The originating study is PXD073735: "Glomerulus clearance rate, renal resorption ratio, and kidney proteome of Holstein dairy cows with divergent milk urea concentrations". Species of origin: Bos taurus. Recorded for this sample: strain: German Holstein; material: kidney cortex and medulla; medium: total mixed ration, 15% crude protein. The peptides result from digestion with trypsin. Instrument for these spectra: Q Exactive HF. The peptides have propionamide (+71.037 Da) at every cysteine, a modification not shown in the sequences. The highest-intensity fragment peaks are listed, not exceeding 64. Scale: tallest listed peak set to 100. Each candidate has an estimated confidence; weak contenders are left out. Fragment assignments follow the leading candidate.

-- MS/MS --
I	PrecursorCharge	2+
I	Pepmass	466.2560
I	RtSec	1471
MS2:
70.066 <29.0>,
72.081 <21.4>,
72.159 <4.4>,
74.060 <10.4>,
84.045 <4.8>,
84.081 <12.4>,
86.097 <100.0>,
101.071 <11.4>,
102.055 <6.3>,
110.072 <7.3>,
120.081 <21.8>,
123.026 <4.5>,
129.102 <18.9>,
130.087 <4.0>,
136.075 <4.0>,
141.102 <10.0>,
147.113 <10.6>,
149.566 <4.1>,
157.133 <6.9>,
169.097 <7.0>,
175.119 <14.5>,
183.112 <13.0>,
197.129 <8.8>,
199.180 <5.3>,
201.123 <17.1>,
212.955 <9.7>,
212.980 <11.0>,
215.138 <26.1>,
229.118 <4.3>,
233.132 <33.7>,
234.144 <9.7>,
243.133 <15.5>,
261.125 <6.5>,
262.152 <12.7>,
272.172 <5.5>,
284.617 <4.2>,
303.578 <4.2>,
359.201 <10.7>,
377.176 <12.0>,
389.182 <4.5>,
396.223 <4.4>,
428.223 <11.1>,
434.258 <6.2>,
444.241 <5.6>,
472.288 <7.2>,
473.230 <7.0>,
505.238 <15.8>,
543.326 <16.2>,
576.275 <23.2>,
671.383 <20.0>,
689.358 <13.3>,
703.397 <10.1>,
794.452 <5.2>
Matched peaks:
y1 175.12
y2 272.17
y3 359.20
y4 472.29
y5 543.33
y6 671.38
b2 261.13
b3 389.18
b2-CH4SO 197.13
b4-CH4SO 396.22
a2 233.13
p-CH4SO 2+ 434.26
imm. P 70.07
imm. Q-NH3 84.05
imm. L/I 86.10
imm. Q 101.07
Possible peptides:
1. M[Oxidation]LQAISPR: 0.99
PTMs: oxidation on M1 | Monoisotopic mass: 930.4957 Da | Error: +1.9 ppm | Explained intensity: 42% | From protein: choline-phosphate cytidylyltransferase (PCYT1A, Q2KIR5) | Position in protein: 310-317 | Species: Bos taurus | Observed mass: 930.497 Da | Residues the ladder does not order: M1-L2
Likely co-fragmented peptide: ELLAQDSR (2+), giving b2 243.13, y2 262.15, y3 377.18, y4 505.24, y5 576.28, y6 689.36